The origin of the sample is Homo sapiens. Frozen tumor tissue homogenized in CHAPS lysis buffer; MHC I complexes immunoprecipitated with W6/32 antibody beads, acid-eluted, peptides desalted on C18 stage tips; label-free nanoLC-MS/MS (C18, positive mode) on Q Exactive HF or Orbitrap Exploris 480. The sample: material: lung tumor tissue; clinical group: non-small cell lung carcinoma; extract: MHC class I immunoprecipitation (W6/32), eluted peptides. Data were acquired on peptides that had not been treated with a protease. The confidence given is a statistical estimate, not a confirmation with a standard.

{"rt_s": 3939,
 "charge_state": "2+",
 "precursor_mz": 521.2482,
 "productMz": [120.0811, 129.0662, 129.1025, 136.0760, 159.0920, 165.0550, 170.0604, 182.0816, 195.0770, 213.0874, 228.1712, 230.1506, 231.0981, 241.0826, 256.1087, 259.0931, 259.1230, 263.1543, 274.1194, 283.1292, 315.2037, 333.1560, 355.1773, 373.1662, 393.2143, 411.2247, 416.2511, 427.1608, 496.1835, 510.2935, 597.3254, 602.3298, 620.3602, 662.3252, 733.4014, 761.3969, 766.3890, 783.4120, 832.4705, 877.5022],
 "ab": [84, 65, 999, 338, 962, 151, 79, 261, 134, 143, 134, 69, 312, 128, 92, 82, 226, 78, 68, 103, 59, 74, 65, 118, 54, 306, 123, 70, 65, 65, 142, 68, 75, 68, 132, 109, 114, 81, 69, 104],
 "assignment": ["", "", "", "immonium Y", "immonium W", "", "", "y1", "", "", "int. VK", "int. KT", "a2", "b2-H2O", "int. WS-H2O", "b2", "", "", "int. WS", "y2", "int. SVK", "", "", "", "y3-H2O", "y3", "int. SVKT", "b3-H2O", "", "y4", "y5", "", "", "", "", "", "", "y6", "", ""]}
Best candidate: EEWSVKTY [0.99]
Modifications: none
Calculated mass: 1040.4815 Da
Precursor error: +0.4 ppm
Matched intensity: 53%
Backbone bonds with an ion: 6 of 7
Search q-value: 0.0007
Protein: Adenosine deaminase 2 (ADA2, Q9NZK5)
Location: 262-269
Organism: Homo sapiens
Measured neutral mass: 1040.482 Da